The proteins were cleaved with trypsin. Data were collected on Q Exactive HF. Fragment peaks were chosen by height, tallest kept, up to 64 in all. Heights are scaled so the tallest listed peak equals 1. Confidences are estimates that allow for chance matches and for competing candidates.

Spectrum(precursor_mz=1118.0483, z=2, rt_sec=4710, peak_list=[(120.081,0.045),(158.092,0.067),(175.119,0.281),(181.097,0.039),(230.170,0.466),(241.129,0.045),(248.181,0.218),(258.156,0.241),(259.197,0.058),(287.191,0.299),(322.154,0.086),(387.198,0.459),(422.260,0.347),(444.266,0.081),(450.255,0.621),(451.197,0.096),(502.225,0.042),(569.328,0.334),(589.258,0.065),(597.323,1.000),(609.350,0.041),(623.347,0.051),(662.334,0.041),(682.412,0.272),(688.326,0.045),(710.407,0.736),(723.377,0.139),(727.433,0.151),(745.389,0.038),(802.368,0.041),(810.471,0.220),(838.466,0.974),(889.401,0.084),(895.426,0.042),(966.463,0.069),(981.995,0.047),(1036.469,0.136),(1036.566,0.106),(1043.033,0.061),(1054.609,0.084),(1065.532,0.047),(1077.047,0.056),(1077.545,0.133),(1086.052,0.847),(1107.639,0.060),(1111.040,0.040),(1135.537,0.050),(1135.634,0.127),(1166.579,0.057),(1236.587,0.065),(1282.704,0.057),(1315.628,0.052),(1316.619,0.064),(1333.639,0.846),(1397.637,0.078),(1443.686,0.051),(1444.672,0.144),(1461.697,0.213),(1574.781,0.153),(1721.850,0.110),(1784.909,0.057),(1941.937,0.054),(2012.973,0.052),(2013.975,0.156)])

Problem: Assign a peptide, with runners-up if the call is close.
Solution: (+229.16)-GYFIQPTVFSNVSDEM(+15.99)R 99%

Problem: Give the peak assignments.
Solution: {"b3": 597.323, "b5": 838.466, "precursor-CH4SO^2": 1086.052, "y12-CH4SO": 1333.639, "b4": 710.407, "b2": 450.255, "tag ion": 230.170, "y3-CH4SO": 387.198, "a2": 422.260, "a3": 569.328, "b1": 287.191, "y1": 175.119, "a4": 682.412, "y2-CH4SO": 258.156, "a5": 810.471, "y13-CH4SO": 1461.697, "y14-CH4SO": 1574.781, "y9-CH4SO": 1036.469, "b8": 1135.634, "y15-CH4SO": 1721.850, "b7": 1036.566, "y3": 451.197, "y2": 322.154, "y8-CH4SO": 889.401, "y12": 1397.637, "y1-NH3": 158.092, "y11-CH4SO": 1236.587, "y5-CH4SO": 589.258, "a8": 1107.639, "a1": 259.197, "b14": 1784.909, "b9": 1282.704, "y10-CH4SO": 1135.537, "y6-CH4SO": 688.326, "F immonium": 120.081, "y4-CH4SO": 502.225, "y7-CH4SO": 802.368}

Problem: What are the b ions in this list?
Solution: b1, b2, b3, b4, b5, b7, b8, b9 and b14.